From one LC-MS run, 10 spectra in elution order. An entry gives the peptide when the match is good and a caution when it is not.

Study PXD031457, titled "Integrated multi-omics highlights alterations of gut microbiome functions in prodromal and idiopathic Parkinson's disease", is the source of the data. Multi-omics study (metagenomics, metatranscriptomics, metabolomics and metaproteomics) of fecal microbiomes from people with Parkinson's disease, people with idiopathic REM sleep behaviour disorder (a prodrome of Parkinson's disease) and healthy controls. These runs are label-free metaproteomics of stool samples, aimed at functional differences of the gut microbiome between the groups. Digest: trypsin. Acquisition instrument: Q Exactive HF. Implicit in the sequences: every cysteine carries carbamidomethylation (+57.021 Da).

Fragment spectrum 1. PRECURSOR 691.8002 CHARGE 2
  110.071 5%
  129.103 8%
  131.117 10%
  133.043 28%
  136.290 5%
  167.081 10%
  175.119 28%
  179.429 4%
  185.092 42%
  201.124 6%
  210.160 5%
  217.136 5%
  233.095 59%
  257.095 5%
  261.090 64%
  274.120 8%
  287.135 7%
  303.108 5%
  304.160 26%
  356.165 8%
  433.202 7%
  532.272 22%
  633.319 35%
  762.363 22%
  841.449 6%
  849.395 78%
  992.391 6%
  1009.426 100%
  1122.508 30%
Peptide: unidentified

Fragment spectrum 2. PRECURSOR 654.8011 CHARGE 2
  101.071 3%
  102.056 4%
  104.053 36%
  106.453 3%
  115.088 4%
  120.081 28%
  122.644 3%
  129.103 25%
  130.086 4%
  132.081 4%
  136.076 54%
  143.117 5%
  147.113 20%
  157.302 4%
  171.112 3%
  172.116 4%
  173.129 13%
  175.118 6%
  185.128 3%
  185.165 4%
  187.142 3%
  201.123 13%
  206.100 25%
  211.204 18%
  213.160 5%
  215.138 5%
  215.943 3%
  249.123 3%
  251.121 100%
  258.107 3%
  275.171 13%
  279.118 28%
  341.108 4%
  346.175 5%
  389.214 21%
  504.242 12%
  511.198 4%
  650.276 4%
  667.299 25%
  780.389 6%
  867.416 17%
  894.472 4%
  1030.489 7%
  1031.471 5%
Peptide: MFYSIYDNGAK
Chance of being right: 99%
Fragment assignments: 104.053 is M immonium; 120.081 is F immonium; 129.103 is y1-H2O; 130.086 is y1-NH3; 136.076 is Y immonium; 147.113 is y1; 201.123 is y2-NH3; 251.121 is a2; 275.171 is y3; 279.118 is b2; 389.214 is y4; 504.242 is y5; 511.198 is b4-H2O; 650.276 is y6-NH3; 667.299 is y6; 780.389 is y7; 867.416 is y8; 1030.489 is y9

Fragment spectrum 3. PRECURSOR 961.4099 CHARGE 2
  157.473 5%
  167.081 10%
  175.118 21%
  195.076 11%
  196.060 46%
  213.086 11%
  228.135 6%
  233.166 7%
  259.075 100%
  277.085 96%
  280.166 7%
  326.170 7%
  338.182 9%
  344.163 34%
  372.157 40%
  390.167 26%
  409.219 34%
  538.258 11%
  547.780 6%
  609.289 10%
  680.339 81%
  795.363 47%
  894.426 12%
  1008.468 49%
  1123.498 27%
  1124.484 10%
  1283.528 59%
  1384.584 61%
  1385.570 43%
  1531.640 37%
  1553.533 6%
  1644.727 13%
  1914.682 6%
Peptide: EM[+15.9949]IFTCDNVDAAEAYR at M+1
Chance of being right: 99%
Fragment assignments: 175.118 is y1; 213.086 is b2-CH4SO; 259.075 is b2-H2O; 277.085 is b2; 326.170 is b3-CH4SO; 338.182 is y2; 372.157 is b3-H2O; 390.167 is b3; 409.219 is y3; 538.258 is y4; 609.289 is y5; 680.339 is y6; 795.363 is y7; 894.426 is y8; 1008.468 is y9; 1123.498 is y10; 1283.528 is y11; 1384.584 is y12; 1531.640 is y13; 1644.727 is y14

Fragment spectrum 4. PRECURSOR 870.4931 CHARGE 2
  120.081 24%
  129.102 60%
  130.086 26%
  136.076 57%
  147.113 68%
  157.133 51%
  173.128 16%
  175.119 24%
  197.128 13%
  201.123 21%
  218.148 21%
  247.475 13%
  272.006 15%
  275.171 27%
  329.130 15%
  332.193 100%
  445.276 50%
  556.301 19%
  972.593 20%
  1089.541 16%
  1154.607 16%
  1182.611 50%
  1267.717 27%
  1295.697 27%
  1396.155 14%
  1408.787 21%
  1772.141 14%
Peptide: ALSNPERPFVAILGGAK
Chance of being right: 99%
Fragment assignments: 120.081 is F immonium; 129.102 is y1-H2O; 130.086 is y1-NH3; 147.113 is y1; 157.133 is a2; 201.123 is y2-NH3; 218.148 is y2; 275.171 is y3; 332.193 is y4; 445.276 is y5; 556.301 is b10^2; 972.593 is y10; 1182.611 is b11; 1267.717 is a12; 1295.697 is b12; 1408.787 is b13

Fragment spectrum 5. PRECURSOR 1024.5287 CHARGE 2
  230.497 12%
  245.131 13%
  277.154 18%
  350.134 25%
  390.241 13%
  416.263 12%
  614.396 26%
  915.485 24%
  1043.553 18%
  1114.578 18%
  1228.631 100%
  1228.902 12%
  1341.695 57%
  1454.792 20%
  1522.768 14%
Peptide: LM[+15.9949]GEFLINAQGEDVVAGVR[+14.0157]
Chance of being right: 35%
Not ruled out: anything else (prob. 65%)
Fragment assignments: 416.263 is y4; 614.396 is y6; 915.485 is y9; 1043.553 is y10; 1114.578 is y11; 1228.631 is y12; 1341.695 is y13; 1454.792 is y14

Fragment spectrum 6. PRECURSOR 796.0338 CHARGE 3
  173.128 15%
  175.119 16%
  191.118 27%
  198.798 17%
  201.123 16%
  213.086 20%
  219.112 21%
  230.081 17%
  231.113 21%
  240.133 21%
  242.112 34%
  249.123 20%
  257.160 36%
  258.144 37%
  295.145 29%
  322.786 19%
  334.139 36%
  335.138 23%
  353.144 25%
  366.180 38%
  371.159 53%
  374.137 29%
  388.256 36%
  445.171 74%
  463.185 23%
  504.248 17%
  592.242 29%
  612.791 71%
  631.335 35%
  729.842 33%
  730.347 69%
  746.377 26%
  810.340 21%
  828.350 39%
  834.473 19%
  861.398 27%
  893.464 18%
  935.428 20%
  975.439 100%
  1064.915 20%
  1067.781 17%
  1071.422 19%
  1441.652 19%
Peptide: EFDAFFAVPGSEINDDNEIQK at M+1
Chance of being right: 90%
Fragment assignments: 191.118 is AF-CO internal; 219.112 is AF internal; 242.112 is PGS internal; 249.123 is a2; 257.160 is y2-H2O; 258.144 is y2-NH3; 295.145 is FF internal; 334.139 is FDA internal; 366.180 is AFF internal; 371.159 is PGSE internal; 374.137 is b3-H2O; 388.256 is y3; 445.171 is b4-H2O; 463.185 is b4; 592.242 is b5-H2O; 631.335 is y5; 729.842 is y13^2; 730.347 is y13^2 isotope; 746.377 is y6; 810.340 is b7-H2O; 828.350 is b7; 861.398 is y7; 975.439 is y8; 1441.652 is y13-NH3

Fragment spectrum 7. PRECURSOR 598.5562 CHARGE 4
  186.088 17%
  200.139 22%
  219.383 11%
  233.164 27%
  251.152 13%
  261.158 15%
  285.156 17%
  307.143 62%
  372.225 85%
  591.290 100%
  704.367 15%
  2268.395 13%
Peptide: FIIHGFIDKGEENWLANVCK at M+1
Chance of being right: 60%
Not ruled out: anything else (prob. 40%)
Fragment assignments: 186.088 is AN internal; 233.164 is a2; 251.152 is IH internal; 261.158 is b2; 285.156 is ANV internal; 307.143 is y2; 591.290 is y5; 704.367 is y6

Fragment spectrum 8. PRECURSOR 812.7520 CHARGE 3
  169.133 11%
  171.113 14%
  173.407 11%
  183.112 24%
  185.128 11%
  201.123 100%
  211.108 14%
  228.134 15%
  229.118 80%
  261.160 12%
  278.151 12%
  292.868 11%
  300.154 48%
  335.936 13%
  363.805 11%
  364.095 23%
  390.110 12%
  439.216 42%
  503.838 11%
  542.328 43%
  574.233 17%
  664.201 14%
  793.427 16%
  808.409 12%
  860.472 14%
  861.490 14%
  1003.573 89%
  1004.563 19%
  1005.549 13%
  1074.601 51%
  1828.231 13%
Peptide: EVLDAFIACNDLAPLHNPANLK at M+1
Chance of being right: 60%
Not ruled out: anything else (prob. 40%)
Fragment assignments: 185.128 is IA internal; 201.123 is a2; 211.108 is b2-H2O; 228.134 is NL internal; 229.118 is b2; 261.160 is FI internal; 300.154 is LDA internal; 439.216 is b4-H2O; 542.328 is y5; 793.427 is y7; 1003.573 is y9; 1074.601 is y10

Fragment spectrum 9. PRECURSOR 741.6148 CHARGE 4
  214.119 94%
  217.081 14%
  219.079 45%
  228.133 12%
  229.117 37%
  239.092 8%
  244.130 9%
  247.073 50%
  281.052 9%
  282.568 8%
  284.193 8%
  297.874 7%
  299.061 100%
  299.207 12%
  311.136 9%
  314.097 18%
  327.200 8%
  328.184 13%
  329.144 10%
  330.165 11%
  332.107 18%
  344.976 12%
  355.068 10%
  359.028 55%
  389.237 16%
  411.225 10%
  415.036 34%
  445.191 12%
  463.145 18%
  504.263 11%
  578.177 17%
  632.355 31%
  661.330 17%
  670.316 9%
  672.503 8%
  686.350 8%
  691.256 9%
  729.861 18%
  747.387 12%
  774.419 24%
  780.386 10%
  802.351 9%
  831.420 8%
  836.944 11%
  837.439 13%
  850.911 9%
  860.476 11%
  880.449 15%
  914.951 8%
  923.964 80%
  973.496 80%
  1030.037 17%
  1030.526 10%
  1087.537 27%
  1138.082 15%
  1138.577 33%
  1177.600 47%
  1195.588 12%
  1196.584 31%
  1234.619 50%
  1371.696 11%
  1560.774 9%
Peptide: GGVLDMDTDIVSSITSHGPGYLDKDLEK at M+1
Chance of being right: 99%
Fragment assignments: 214.119 is b3; 217.081 is DT internal; 219.079 is DM-CO internal; 229.117 is LD internal; 244.130 is DK internal; 247.073 is DM internal; 299.207 is a4; 314.097 is DTD-H2O internal; 327.200 is b4; 328.184 is VLD internal; 330.165 is TDI internal; 332.107 is DTD internal; 389.237 is y3; 445.191 is DTDI internal; 463.145 is DMDT internal; 504.263 is y4; 632.355 is y5; 686.350 is y12^2; 729.861 is y13^2; 747.387 is y6; 780.386 is y14^2; 836.944 is y15^2; 837.439 is y15^2 isotope; 860.476 is y7; 880.449 is y16^2; 914.951 is y17-H2O^2; 923.964 is y17^2; 973.496 is y18^2; 1030.037 is y19^2; 1087.537 is y20^2; 1138.082 is y21^2; 1138.577 is y21^2 isotope; 1177.600 is y10; 1195.588 is y22^2; 1234.619 is y11; 1371.696 is y12

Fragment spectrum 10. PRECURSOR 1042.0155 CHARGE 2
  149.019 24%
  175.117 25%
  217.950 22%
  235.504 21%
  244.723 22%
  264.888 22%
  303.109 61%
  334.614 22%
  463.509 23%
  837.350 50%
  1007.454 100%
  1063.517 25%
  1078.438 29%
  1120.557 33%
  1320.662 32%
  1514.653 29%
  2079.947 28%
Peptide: YGDEIALSLLGLPCEEFR at M+1
Chance of being right: 90%
Fragment assignments: 175.117 is y1; 837.350 is y6; 1007.454 is y8; 1120.557 is y9; 1320.662 is y11